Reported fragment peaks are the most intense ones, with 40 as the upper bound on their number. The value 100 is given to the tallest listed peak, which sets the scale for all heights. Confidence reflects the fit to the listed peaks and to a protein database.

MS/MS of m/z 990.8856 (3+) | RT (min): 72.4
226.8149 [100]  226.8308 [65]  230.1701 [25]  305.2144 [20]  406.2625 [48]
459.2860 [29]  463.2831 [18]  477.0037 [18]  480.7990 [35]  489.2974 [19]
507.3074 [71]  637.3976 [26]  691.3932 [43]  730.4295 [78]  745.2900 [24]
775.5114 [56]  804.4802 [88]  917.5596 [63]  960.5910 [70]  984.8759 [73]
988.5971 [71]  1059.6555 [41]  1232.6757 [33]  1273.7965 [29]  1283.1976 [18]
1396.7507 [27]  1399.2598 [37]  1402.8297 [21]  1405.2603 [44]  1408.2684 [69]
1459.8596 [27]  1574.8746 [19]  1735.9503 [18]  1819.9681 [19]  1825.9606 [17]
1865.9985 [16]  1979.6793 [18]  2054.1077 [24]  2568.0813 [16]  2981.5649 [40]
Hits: no peptide assigned
Precursor neutral mass: 2969.635 Da

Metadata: Cleavage enzyme: trypsin. Note that the instrument was Orbitrap Fusion Lumos.